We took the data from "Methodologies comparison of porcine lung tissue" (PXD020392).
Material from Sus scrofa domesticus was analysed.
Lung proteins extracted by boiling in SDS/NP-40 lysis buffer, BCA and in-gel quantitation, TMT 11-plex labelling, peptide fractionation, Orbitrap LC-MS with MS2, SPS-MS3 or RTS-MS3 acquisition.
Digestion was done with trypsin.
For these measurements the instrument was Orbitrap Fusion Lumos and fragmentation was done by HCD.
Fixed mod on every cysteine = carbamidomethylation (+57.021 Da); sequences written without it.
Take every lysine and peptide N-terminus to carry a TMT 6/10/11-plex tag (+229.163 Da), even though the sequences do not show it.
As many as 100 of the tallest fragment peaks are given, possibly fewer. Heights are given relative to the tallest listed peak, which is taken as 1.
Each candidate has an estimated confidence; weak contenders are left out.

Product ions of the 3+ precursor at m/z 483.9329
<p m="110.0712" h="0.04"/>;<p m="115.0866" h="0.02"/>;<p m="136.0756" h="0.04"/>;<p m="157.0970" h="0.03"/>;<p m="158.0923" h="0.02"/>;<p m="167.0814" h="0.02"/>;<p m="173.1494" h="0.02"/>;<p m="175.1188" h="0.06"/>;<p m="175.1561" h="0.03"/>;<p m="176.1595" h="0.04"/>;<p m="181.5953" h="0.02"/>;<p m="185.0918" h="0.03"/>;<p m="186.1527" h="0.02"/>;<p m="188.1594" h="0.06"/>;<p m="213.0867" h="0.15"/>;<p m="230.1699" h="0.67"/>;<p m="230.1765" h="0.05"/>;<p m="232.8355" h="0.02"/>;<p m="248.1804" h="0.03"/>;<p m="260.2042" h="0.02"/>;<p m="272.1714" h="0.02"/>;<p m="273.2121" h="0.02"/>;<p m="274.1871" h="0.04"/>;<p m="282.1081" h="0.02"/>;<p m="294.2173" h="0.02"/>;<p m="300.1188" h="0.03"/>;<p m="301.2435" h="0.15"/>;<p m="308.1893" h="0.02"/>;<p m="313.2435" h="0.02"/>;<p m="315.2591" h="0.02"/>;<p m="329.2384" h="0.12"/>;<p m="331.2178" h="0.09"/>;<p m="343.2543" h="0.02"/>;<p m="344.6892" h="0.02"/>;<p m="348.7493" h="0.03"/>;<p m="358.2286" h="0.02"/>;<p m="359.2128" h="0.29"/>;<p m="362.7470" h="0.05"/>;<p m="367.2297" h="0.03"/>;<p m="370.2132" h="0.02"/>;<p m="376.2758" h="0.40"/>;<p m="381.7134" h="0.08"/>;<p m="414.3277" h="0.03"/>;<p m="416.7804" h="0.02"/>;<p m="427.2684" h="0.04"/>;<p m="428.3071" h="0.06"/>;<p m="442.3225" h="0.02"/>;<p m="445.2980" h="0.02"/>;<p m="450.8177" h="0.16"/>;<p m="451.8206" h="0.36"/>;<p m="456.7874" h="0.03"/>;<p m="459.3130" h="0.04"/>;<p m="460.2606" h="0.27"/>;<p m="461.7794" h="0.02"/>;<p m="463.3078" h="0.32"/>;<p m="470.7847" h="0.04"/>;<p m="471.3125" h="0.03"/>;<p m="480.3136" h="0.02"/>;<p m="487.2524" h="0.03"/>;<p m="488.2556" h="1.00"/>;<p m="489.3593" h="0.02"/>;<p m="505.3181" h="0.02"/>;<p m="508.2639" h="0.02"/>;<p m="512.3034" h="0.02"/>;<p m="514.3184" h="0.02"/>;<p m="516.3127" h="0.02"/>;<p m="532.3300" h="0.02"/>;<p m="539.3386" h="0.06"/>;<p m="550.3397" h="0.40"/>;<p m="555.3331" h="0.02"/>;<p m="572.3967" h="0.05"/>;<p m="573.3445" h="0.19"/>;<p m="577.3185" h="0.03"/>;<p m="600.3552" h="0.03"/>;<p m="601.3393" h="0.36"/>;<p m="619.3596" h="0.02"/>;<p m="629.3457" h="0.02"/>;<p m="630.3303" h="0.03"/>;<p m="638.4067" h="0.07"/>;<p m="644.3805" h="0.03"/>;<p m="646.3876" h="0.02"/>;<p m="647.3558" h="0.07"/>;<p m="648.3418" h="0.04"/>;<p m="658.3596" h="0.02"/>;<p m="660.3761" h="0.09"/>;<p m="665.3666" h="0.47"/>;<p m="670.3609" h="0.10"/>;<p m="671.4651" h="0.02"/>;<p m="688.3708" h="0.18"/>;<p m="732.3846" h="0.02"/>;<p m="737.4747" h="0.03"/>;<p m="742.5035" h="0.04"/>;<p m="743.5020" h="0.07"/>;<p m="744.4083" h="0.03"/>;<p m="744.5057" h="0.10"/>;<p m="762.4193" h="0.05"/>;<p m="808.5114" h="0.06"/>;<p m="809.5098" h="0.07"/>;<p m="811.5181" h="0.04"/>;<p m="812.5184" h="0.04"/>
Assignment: EEISPDSSK
Match confidence: 99%
Runners-up: none
Modified residues: only the fixed ones
Chemical formula: C56[13C]8H106N12[15N]2O23
Mass error: +0.3 ppm
Matched intensity: 64%
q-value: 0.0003
Peak assignments:
- int SP-CO, 157.0970
- int SP-H2O, 167.0814
- int SP, 185.0918
- int PD, 213.0867
- tag ion, 230.1699
- int SPD-H2O, 282.1081
- int SPD, 300.1188
- a1, 331.2178
- b1, 359.2128
- y1, 376.2758
- y5++, 381.7134
- y2-H2O, 445.2980
- a2, 460.2606
- y2, 463.3078
- b2, 488.2556
- y3-H2O, 532.3300
- y3, 550.3397
- a3, 573.3445
- b3, 601.3393
- y4-H2O, 647.3558
- y4-NH3, 648.3418
- a4, 660.3761
- y4, 665.3666
- b4-H2O, 670.3609
- b4, 688.3708
- y5-H2O, 744.4083
- y5, 762.4193